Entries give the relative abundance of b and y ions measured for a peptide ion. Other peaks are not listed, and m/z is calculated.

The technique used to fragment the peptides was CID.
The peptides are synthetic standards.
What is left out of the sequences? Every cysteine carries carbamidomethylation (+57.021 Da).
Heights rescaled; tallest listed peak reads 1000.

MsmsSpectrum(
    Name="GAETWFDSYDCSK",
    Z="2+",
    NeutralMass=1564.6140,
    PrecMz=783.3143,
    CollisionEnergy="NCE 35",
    msms=[(1437.563, 5, "y11"), (1419.516, 38, "b12"), (1332.484, 46, "b11"), (1308.520, 157, "y10"), (1207.472, 288, "y9"), (1172.453, 84, "b10"), (1057.426, 96, "b9"), (1021.393, 1000, "y8"), (894.363, 64, "b8"), (874.325, 517, "y7"), (807.331, 74, "b7"), (759.298, 250, "y6"), (754.804, 16, "y12++"), (719.285, 105, "y11++"), (692.304, 176, "b6"), (672.266, 136, "y5"), (654.764, 82, "y10++"), (604.240, 14, "y9++"), (545.235, 214, "b5"), (511.200, 7, "y8++"), (509.202, 215, "y4"), (394.175, 86, "y3"), (380.153, 1, "y6++"), (359.156, 71, "b4"), (258.108, 19, "b3"), (234.145, 13, "y2")]
)

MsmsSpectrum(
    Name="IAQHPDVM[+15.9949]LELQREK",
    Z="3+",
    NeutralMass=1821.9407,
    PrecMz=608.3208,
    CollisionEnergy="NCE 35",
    msms=[(1510.768, 1, "y12"), (1373.709, 5, "y11"), (1276.657, 9, "y10"), (1263.640, 1, "b11"), (1161.630, 5, "y9"), (1150.556, 20, "b10"), (1062.561, 3, "y8"), (1021.514, 12, "b9"), (915.526, 46, "y7"), (908.429, 48, "b8"), (855.436, 65, "y14++"), (838.925, 121, "b14++"), (819.917, 171, "y13++"), (802.442, 67, "y6"), (774.404, 14, "b13++"), (761.394, 31, "b7"), (755.888, 659, "y12++"), (696.353, 7, "b12++"), (687.358, 1000, "y11++"), (673.399, 112, "y5"), (662.326, 47, "b6"), (638.832, 12, "y10++"), (632.324, 7, "b11++"), (581.318, 177, "y9++"), (575.782, 112, "b10++"), (560.315, 66, "y4"), (547.299, 60, "b5"), (531.784, 23, "y8++"), (511.260, 37, "b9++"), (458.267, 12, "y7++"), (454.718, 39, "b8++"), (450.246, 127, "b4"), (432.257, 52, "y3"), (401.725, 16, "y6++"), (381.201, 5, "b7++"), (337.203, 42, "y5++"), (313.187, 55, "b3"), (280.661, 1, "y4++"), (276.155, 9, "y2"), (274.153, 2, "b5++"), (225.627, 5, "b4++"), (185.128, 21, "b2")]
)

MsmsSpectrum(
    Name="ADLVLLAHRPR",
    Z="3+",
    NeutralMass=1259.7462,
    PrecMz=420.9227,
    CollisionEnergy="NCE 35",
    msms=[(833.488, 1, "b8"), (696.429, 3, "b7"), (636.369, 1, "y5"), (625.392, 7, "b6"), (595.362, 179, "y10++"), (565.332, 2, "y4"), (543.825, 1, "b10++"), (512.308, 16, "b5"), (495.298, 4, "b9++"), (481.306, 777, "y8++"), (431.772, 1000, "y7++"), (428.273, 1, "y3"), (399.224, 49, "b4"), (375.230, 133, "y6++"), (318.688, 55, "y5++"), (300.155, 94, "b3"), (283.169, 20, "y4++"), (272.172, 18, "y2"), (214.640, 2, "y3++"), (187.071, 73, "b2"), (175.119, 2, "y1")]
)

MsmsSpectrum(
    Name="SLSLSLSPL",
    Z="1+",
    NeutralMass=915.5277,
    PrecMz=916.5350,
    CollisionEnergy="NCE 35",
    msms=[(829.503, 1, "y8"), (785.440, 87, "b8"), (716.419, 68, "y7"), (688.388, 1000, "b7"), (629.387, 74, "y6"), (601.356, 201, "b6"), (516.303, 56, "y5"), (488.271, 115, "b5"), (429.271, 12, "y4"), (401.239, 43, "b4"), (316.187, 28, "y3"), (288.155, 18, "b3")]
)

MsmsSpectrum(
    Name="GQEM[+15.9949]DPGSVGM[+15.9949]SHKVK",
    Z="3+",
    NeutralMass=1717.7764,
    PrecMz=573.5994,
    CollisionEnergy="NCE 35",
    msms=[(1345.515, 1, "b13"), (1257.626, 1, "y12"), (1208.456, 3, "b12"), (1142.599, 22, "y11"), (1045.546, 1, "y10"), (988.524, 7, "y9"), (974.388, 4, "b10"), (917.367, 9, "b9"), (901.492, 43, "y8"), (831.385, 9, "y15++"), (818.299, 23, "b8"), (802.424, 38, "y7"), (786.843, 162, "b15++"), (767.355, 1000, "y14++"), (745.403, 40, "y6"), (737.308, 40, "b14++"), (731.266, 116, "b7"), (702.834, 298, "y13++"), (674.245, 23, "b6"), (673.261, 12, "b13++"), (629.316, 158, "y12++"), (598.367, 23, "y5"), (577.192, 9, "b5"), (523.277, 48, "y10++"), (494.766, 59, "y9++"), (462.165, 47, "b4"), (374.276, 57, "y3"), (373.205, 17, "y6++"), (315.130, 28, "b3"), (256.171, 2, "y4++"), (246.181, 13, "y2"), (186.087, 80, "b2")]
)

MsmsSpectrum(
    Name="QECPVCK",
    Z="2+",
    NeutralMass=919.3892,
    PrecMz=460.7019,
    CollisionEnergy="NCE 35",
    msms=[(792.338, 28, "y6"), (774.291, 33, "b6"), (663.295, 184, "y5"), (614.260, 63, "b5"), (515.192, 20, "b4"), (503.265, 1000, "y4"), (418.139, 101, "b3"), (406.212, 122, "y3"), (332.151, 287, "y5++"), (307.143, 192, "y2"), (258.108, 144, "b2"), (252.136, 18, "y4++"), (147.113, 67, "y1")]
)

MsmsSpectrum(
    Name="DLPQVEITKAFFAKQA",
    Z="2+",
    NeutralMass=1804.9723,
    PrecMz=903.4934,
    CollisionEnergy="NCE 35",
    msms=[(1716.932, 1, "b15"), (1588.873, 69, "b14"), (1577.869, 10, "y14"), (1480.816, 9, "y13"), (1460.778, 73, "b13"), (1389.741, 46, "b12"), (1352.757, 56, "y12"), (1253.689, 142, "y11"), (1242.673, 83, "b11"), (1124.646, 94, "y10"), (1095.604, 66, "b10"), (1024.567, 16, "b9"), (1011.562, 124, "y9"), (910.515, 34, "y8"), (896.472, 6, "b8"), (858.970, 427, "b15++"), (845.980, 384, "y15++"), (795.425, 106, "b7"), (789.438, 1000, "y14++"), (782.420, 87, "y7"), (740.912, 18, "y13++"), (730.893, 14, "b13++"), (711.382, 61, "y6"), (695.374, 21, "b12++"), (682.341, 81, "b6"), (627.348, 9, "y11++"), (564.314, 60, "y5"), (553.298, 46, "b5"), (548.306, 5, "b10++"), (506.285, 3, "y9++"), (454.230, 83, "b4"), (417.246, 36, "y4"), (346.208, 42, "y3"), (326.171, 9, "b3")]
)

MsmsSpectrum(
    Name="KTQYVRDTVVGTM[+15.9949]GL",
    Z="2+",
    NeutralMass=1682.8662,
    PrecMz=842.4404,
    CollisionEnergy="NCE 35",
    msms=[(1555.778, 74, "y14"), (1495.757, 1, "b13"), (1454.731, 59, "y13"), (1348.722, 92, "b12"), (1326.672, 60, "y12"), (1247.674, 108, "b11"), (1190.653, 1000, "b10"), (1163.609, 89, "y11"), (1091.584, 578, "b9"), (1064.541, 126, "y10"), (992.516, 70, "b8"), (908.439, 13, "y9"), (891.468, 279, "b7"), (793.412, 112, "y8"), (778.393, 67, "y14++"), (776.893, 582, "b14++"), (776.441, 582, "b6"), (748.382, 249, "b13++"), (727.869, 35, "y13++"), (692.365, 59, "y7"), (674.865, 138, "b12++"), (624.341, 39, "b11++"), (620.340, 32, "b5"), (595.830, 74, "b10++"), (593.296, 297, "y6"), (582.308, 36, "y11++"), (546.296, 19, "b9++"), (532.774, 17, "y10++"), (521.272, 21, "b4"), (494.228, 243, "y5"), (437.206, 53, "y4"), (358.208, 10, "b3"), (336.159, 115, "y3"), (230.150, 1, "b2")]
)

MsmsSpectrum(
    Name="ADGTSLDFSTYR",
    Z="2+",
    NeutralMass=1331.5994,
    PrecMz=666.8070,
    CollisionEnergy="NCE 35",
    msms=[(1261.570, 2, "y11"), (1158.495, 21, "b11"), (1146.543, 70, "y10"), (1089.521, 43, "y9"), (995.432, 17, "b10"), (988.473, 616, "y8"), (901.441, 443, "y7"), (894.384, 48, "b9"), (807.352, 99, "b8"), (788.357, 1000, "y6"), (673.330, 308, "y5"), (660.284, 3, "b7"), (631.288, 76, "y11++"), (573.775, 260, "y10++"), (545.264, 152, "y9++"), (545.257, 152, "b6"), (526.262, 455, "y4"), (494.740, 21, "y8++"), (451.224, 5, "y7++"), (439.230, 175, "y3"), (432.173, 32, "b5"), (345.140, 78, "b4"), (338.182, 85, "y2"), (244.093, 19, "b3"), (187.071, 2, "b2")]
)

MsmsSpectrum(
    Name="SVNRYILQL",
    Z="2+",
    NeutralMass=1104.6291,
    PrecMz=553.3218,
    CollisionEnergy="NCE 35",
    msms=[(974.542, 46, "b8"), (919.536, 58, "y7"), (846.483, 340, "b7"), (805.493, 7, "y6"), (733.399, 357, "b6"), (649.392, 17, "y5"), (620.315, 32, "b5"), (509.806, 13, "y8++"), (487.775, 1000, "b8++"), (486.329, 31, "y4"), (460.272, 7, "y7++"), (457.252, 31, "b4"), (423.745, 114, "b7++"), (373.245, 175, "y3"), (367.203, 5, "b6++"), (301.151, 5, "b3"), (260.160, 130, "y2"), (229.130, 2, "b4++"), (187.108, 16, "b2")]
)

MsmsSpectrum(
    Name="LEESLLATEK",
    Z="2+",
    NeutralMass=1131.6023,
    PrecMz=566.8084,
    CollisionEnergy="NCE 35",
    msms=[(1019.526, 57, "y9"), (986.504, 14, "b9"), (890.483, 1000, "y8"), (857.461, 19, "b8"), (761.440, 264, "y7"), (756.414, 77, "b7"), (685.377, 105, "b6"), (674.408, 91, "y6"), (572.293, 12, "b5"), (561.324, 199, "y5"), (510.266, 15, "y9++"), (459.209, 41, "b4"), (448.240, 262, "y4"), (445.745, 11, "y8++"), (377.203, 140, "y3"), (372.177, 87, "b3"), (281.166, 1, "y5++"), (276.155, 20, "y2"), (243.134, 312, "b2")]
)

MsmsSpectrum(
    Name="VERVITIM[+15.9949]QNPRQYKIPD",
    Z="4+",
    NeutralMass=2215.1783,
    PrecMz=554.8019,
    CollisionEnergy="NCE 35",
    msms=[(1200.641, 1, "b10"), (1130.595, 1, "y9"), (1016.552, 3, "y8"), (994.541, 1, "y16++"), (993.551, 1, "b16++"), (958.539, 7, "b8"), (937.009, 10, "b15++"), (919.500, 4, "y7"), (916.490, 1, "y15++"), (872.962, 11, "b14++"), (866.956, 3, "y14++"), (811.504, 104, "b7"), (810.414, 186, "y13++"), (791.430, 10, "b13++"), (763.398, 15, "y6"), (759.890, 241, "y12++"), (727.401, 15, "b12++"), (706.377, 182, "y17+++"), (703.348, 1000, "y11++"), (698.420, 168, "b6"), (695.054, 44, "b17+++"), (663.363, 172, "y16+++"), (662.703, 53, "b16+++"), (649.350, 11, "b11++"), (635.340, 21, "y5"), (629.831, 304, "y10++"), (625.009, 15, "b15+++"), (611.329, 10, "y15+++"), (600.824, 33, "b10++"), (597.372, 104, "b5"), (582.310, 9, "b14+++"), (578.307, 21, "y14+++"), (565.801, 70, "y9++"), (543.802, 165, "b9++"), (540.612, 237, "y13+++"), (508.780, 99, "y8++"), (506.929, 246, "y12+++"), (485.270, 30, "b12+++"), (484.288, 36, "b4"), (479.773, 57, "b8++"), (472.277, 19, "y4"), (469.235, 151, "y11+++"), (460.253, 9, "y7++"), (420.223, 8, "y10+++"), (406.255, 52, "b7++"), (385.219, 14, "b3"), (382.203, 6, "y6++"), (377.537, 2, "y9+++"), (349.713, 53, "b6++"), (344.182, 19, "y3"), (339.522, 3, "y8+++"), (318.174, 3, "y5++"), (307.171, 1, "y7+++"), (299.190, 34, "b5++"), (242.648, 6, "b4++"), (231.098, 90, "y2"), (229.118, 20, "b2"), (193.113, 1, "b3++")]
)